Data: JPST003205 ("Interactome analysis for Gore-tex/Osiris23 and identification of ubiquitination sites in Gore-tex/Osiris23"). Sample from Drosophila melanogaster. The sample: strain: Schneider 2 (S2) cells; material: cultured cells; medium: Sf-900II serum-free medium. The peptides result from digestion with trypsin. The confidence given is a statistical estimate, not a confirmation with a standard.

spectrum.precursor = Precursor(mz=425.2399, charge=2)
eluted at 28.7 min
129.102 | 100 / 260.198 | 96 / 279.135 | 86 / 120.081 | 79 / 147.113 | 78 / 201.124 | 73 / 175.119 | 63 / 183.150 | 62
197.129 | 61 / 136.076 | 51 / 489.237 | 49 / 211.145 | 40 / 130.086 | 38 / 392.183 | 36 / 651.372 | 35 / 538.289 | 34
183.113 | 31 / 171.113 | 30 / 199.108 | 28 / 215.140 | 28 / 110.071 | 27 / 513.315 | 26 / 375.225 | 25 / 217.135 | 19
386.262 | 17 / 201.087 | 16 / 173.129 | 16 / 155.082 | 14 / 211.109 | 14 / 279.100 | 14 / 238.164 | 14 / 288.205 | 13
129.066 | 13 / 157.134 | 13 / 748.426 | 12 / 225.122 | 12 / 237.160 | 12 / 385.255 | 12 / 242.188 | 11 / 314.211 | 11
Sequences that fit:
#1 TPLYDLK (confidence 0.99)
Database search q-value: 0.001
Protein's organism: Drosophila melanogaster
Neutral mass: 848.465 Da
Fragment ions:
129.102 | 100 y_1-H2O / 260.198 | 96 y_2 / 279.135 | 86 none / 120.081 | 79 none / 147.113 | 78 y_1 / 201.124 | 73 none / 175.119 | 63 none / 183.150 | 62 none
197.129 | 61 none / 136.076 | 51 imm. Y / 489.237 | 49 internal-PLYD / 211.145 | 40 none / 130.086 | 38 y_1-NH3 / 392.183 | 36 internal-LYD / 651.372 | 35 y_5 / 538.289 | 34 y_4
183.113 | 31 none / 171.113 | 30 a_2 / 199.108 | 28 b_2 / 215.140 | 28 none / 110.071 | 27 none / 513.315 | 26 none / 375.225 | 25 y_3 / 217.135 | 19 none
386.262 | 17 none / 201.087 | 16 none / 173.129 | 16 none / 155.082 | 14 none / 211.109 | 14 none / 279.100 | 14 none / 238.164 | 14 none / 288.205 | 13 none
129.066 | 13 none / 157.134 | 13 none / 748.426 | 12 y_6 / 225.122 | 12 none / 237.160 | 12 none / 385.255 | 12 none / 242.188 | 11 y_2-H2O / 314.211 | 11 none